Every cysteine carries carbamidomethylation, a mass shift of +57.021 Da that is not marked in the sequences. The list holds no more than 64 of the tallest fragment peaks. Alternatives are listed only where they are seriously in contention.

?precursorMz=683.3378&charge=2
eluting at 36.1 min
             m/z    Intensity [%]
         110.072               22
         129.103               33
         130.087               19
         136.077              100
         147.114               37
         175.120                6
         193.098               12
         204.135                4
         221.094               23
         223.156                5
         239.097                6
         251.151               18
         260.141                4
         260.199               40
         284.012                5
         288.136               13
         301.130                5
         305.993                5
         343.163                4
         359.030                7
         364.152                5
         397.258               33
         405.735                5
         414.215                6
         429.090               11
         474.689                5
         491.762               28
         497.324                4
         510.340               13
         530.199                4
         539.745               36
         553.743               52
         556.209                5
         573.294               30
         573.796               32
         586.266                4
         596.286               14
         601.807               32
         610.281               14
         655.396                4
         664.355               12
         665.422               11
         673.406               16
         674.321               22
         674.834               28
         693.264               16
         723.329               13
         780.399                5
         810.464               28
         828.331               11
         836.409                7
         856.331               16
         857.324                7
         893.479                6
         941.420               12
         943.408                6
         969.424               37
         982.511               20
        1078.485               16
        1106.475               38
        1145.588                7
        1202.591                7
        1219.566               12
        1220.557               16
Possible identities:
1) YGYGDHYIHIK (almost certain)
Mods: none
Molecular formula: C65H88N16O17
Calculated monoisotopic mass: 1364.6513 Da
Precursor mass error: +7.1 ppm
Matched intensity: 79%
Protein: DnaJ homolog subfamily A member 3, mitochondrial (DNAJA3, Q96EY1)
Protein positions: 399-409
Species: Homo sapiens
Observed mass: 1364.661 Da
Residues whose order the peaks leave open: G4-D5
Peak identities: y1 = 147.114; y2 = 260.199; y3 = 397.258; y4 = 510.340; y5 = 673.406; y6 = 810.464; y6²⁺ = 405.735; y8 = 982.511; y8²⁺ = 491.762; y9 = 1145.588; y9²⁺ = 573.294; y10 = 1202.591; y10²⁺ = 601.807; b2 = 221.094; b5 = 556.209; b6 = 693.264; b7 = 856.331; b8 = 969.424; b9 = 1106.475; b9²⁺ = 553.743; b10 = 1219.566; b10²⁺ = 610.281; y1-H2O = 129.103; y1-NH3 = 130.087; a2 = 193.098; a7 = 828.331; a8 = 941.420; a9 = 1078.485; precursor-H2O²⁺ = 674.321; precursor-NH3²⁺ = 674.834; internal IH-CO = 223.156; internal IH = 251.151; internal HY = 301.130; internal HYI = 414.215; imm. H = 110.072; imm. Y = 136.077; y9²⁺ iso1 = 573.796

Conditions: organism=Homo sapiens. Ions fragmented via HCD.